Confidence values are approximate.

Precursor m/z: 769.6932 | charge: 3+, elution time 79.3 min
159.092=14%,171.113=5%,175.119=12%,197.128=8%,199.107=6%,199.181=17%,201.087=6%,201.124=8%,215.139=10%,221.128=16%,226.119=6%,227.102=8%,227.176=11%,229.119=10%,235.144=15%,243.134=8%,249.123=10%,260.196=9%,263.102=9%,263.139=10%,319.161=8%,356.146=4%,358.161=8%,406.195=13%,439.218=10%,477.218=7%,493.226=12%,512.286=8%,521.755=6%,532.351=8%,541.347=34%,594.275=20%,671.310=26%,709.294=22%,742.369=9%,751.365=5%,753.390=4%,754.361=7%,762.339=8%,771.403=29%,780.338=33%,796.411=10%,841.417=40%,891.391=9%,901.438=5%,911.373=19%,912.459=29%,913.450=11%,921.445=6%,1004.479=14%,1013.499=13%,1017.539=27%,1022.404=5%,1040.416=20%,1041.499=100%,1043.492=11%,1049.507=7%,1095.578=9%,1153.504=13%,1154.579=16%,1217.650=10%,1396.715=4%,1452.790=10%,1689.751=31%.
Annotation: 171.113 (int(VA)); 199.181 (int(IL-CO)); 201.087 (int(AE)); 215.139 (int(EI-CO)); 227.176 (int(IL)); 243.134 (int(EI)); 319.161 (y3); 406.195 (y4); 493.226 (y5); 594.275 (y6); 671.310 (b6); 709.294 (y7); 780.338 (y8); 841.417 (b8); 911.373 (y9); 912.459 (b9); 1013.499 (a10); 1022.404 (y10-H2O); 1040.416 (y10); 1041.499 (b10); 1153.504 (y11); 1154.579 (b11); 1396.715 (b13)
Proposed peptide: AREDAQVAAEILEMADTSSGDK (prob. 90%)
PTMs: none
Elemental formula: C93H155N27O39S
Error: -5.1 ppm
Explained intensity: 50%
Precursor neutral mass: 2306.058 Da
Stretches of unproven order: A1-Q6, V7-A8, G20-K22

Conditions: The sample material stems from Ovis aries. Conditions of this sample: material: primary lymphatic muscle cells (cultured); medium: DMEM high glucose with 10% fetal bovine serum; pooling: cells pooled from three sheep by leg of origin. The digesting enzyme was trypsin. Recorded on Q Exactive.